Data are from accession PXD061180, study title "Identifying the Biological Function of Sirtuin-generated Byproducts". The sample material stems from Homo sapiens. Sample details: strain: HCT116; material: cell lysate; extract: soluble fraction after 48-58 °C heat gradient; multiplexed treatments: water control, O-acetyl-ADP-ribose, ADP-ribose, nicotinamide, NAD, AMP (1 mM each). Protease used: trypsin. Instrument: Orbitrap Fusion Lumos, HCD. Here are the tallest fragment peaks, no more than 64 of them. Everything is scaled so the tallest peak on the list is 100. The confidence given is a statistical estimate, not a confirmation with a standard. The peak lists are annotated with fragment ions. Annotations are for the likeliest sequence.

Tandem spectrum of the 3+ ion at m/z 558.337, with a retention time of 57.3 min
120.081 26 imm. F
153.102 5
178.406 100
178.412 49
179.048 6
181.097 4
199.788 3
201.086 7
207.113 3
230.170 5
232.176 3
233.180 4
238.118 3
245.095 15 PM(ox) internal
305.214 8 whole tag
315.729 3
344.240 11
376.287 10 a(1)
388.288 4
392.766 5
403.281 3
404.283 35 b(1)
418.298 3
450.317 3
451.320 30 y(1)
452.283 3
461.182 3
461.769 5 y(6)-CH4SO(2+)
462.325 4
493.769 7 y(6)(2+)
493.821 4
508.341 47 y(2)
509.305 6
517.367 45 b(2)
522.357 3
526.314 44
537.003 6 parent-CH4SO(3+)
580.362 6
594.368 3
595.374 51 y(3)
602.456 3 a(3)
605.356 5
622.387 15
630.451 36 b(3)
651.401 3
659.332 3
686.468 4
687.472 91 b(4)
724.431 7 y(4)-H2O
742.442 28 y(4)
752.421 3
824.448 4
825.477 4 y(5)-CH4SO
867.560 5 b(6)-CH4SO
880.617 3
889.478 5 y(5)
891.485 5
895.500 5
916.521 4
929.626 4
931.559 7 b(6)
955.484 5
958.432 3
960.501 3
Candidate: (tmtpro)-VILGPM(ox)FSGK(tmtpro) - secure, 99%
Modifications: a TMTpro tag on the N-terminus, oxidation on M6 and a TMTpro tag on K10
Elemental formula: C65[13C]14H131N13[15N]4O19S
Matched intensity: 56%
Source protein: Thymidine kinase, cytosolic (TK1, P04183)
Position in protein: 23-32
Taxon: Homo sapiens
Precursor neutral mass: 1671.989 Da